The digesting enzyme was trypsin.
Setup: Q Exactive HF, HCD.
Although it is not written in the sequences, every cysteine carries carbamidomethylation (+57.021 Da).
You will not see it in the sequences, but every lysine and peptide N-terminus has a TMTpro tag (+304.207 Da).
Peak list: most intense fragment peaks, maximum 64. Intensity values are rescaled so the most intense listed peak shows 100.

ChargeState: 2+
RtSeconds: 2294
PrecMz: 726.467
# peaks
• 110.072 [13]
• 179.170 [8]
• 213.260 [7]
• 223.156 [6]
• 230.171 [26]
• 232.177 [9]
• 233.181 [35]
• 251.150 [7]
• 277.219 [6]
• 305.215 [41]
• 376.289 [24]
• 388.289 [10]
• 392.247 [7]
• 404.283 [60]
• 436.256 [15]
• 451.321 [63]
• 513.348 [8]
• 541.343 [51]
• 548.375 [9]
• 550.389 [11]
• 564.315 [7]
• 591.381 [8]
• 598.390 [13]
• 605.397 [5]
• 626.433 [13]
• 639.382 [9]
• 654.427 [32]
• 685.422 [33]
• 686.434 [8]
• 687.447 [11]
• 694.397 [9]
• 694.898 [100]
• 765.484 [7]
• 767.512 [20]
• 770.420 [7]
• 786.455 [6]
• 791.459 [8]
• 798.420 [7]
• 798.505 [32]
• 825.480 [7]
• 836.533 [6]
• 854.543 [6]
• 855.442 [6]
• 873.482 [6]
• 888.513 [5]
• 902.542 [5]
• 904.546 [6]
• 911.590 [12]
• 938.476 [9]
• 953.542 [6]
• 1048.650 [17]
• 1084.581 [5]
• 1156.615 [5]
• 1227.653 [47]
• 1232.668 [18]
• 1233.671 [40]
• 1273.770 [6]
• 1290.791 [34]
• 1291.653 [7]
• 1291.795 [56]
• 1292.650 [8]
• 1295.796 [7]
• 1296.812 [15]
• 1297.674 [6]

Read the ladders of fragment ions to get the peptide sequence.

The neutral mass of the precursor (m/z 726.467, 2+) is 1450.919 Da.

Starting from water plus a proton (19.018), the y series reads from the C-terminus:
y1 451.321: +432.303 = K(+304.21)
y2 598.390: +147.069 = F
y3 685.422: +87.032 = S
y4 798.505: +113.083 = L/I
y5 911.590: +113.085 = L/I
y6 1048.650: +137.060 = H
Whole peptide (MH+) minus the last y ion: 403.28 = V with the terminal +304.21

b fragments, read from the N-terminus, starting with one proton (1.007):
b1 404.283: +403.276 = V with the terminal +304.21
b2 541.343: +137.060 = H
b3 654.427: +113.084 = L/I
b4 767.512: +113.085 = L/I
b5 854.543: +87.031 = S
The last b ion falls 579.37 short of MH+ minus water, which corresponds to a gap that fits F + K(+304.21) (order open)

For the matched peptide, VHIISFK, the calculated mass is 1450.916 Da. These steps cannot tell L from I.

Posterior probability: 99%
Peak identities: 110.072 is immonium H | 305.215 is whole tag | 376.289 is a1 | 404.283 is b1 | 451.321 is y1 | 513.348 is a2 | 541.343 is b2 | 598.390 is y2 | 626.433 is a3 | 654.427 is b3 | 685.422 is y3 | 767.512 is b4 | 798.505 is y4 | 836.533 is b5-H2O | 854.543 is b5 | 911.590 is y5 | 1048.650 is y6